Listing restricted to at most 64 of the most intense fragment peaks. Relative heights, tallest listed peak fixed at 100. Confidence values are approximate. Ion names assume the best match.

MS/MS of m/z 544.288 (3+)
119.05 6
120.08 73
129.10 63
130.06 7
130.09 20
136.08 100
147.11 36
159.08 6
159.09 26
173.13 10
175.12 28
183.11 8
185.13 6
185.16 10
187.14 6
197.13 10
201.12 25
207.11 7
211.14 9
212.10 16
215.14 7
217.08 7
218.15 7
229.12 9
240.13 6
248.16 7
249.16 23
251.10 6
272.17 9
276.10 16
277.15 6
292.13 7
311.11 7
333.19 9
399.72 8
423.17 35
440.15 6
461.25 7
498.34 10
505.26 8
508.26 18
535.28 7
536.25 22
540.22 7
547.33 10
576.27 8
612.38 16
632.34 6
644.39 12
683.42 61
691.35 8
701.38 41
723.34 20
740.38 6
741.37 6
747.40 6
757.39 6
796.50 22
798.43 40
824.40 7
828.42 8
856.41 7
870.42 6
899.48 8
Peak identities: 120.08 [imm(F)], 129.10 [y1-H2O], 701.38 [y6], 798.43 [y7], 147.11 [y1], 423.17 [b3], 536.25 [b4], 130.09 [y1-NH3], 508.26 [a4], 212.10 [b2-CH4SO], 276.10 [b2], 505.26 [y4], 399.72 [y7++], 899.48 [y8], 248.16 [y2]
Potential peptides:
1) M[Oxidation]QFIPVTPPVQETK	firm, 99%
Explained intensity: 40%
Cleavages seen: 9 of 13
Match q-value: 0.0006
Protein: Protein 4.1 homolog,Cytoskeletal protein 4.1,Band 4.1-like protein 1,Band 4.1-like protein 2,Protein 4.1,Band 4.1-like protein 3 (MEDL_32026, A0A8S3SC82)
Protein positions: 1638-1651
Protein's organism: Mytilus edulis

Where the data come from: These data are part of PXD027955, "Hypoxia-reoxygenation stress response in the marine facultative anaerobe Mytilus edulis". The sample is from Mytilus edulis. The sample: material: digestive gland mitochondria; extract: phosphoprotein enrichment; treatment: normoxic control. Digestion protease: trypsin. Mass spectrometer: Q Exactive.